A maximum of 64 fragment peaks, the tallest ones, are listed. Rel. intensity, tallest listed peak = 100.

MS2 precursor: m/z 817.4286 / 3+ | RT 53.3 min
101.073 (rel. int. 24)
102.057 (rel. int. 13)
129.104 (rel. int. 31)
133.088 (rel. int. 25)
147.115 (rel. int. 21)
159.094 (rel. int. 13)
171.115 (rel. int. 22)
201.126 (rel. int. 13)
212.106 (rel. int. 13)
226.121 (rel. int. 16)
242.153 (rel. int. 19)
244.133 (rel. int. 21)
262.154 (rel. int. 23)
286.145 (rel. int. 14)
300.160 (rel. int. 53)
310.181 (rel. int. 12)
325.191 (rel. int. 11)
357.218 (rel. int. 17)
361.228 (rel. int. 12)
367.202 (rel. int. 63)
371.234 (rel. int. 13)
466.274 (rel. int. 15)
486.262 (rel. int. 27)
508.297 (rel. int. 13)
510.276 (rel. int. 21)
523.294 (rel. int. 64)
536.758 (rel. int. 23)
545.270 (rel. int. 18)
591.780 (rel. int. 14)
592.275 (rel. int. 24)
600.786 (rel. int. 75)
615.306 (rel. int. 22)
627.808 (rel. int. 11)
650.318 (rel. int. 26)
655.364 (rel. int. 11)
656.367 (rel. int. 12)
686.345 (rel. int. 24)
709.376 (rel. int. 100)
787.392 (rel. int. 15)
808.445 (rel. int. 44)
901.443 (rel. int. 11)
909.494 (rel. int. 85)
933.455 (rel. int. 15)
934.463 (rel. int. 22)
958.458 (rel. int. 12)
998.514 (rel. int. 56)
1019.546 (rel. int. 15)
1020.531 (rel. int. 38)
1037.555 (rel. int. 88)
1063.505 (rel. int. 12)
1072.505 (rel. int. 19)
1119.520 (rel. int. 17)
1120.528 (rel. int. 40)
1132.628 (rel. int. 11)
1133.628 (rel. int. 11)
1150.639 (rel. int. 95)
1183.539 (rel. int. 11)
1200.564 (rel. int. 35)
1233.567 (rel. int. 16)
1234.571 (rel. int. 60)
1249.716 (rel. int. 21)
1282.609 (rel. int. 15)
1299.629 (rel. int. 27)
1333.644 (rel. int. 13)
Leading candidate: DKIEEATNGNQVIQTVWGVGYK selected as M+1 (confidence 0.90)
Order not fixed by the main ion series: D1-K2
Annotated peaks:
101.073  imm. Q
102.057  imm. E
129.104  y1-H2O
147.115  y1
159.094  imm. W
201.126  int TV
226.121  b2-H2O
242.153  int IQ
244.133  b2
262.154  y5^2
310.181  y2
357.218  b3
367.202  y3
371.234  int KIE
466.274  y4
486.262  b4
510.276  y9-H2O^2
523.294  y5
536.758  b10^2
591.780  b11-H2O^2
592.275  b11-NH3^2
600.786  b11^2
615.306  b5
650.318  b12^2
686.345  b6
709.376  y6
787.392  b7
808.445  y7
901.443  b8
909.494  y8
958.458  b9
1019.546  y9-H2O
1020.531  y9-NH3
1037.555  y9
1072.505  b10
1132.628  y10-H2O
1133.628  y10-H2O M+1
1150.639  y10
1183.539  b11-NH3
1200.564  b11
1249.716  y11
1282.609  b12-NH3
1299.629  b12
Probably co-isolated: IGEVNGEDYFFVSR [z=2] - b2 171.115, b3 300.160, y4 508.297, y5 655.364, y7 933.455, y9 1119.520, y10 1233.567

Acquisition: The sample: material: bacterial cells; medium: meat simulation medium; time: exponential growth phase. Digestion enzyme: trypsin. The fragmentation method was HCD, and the measurements were made on Q Exactive HF-X.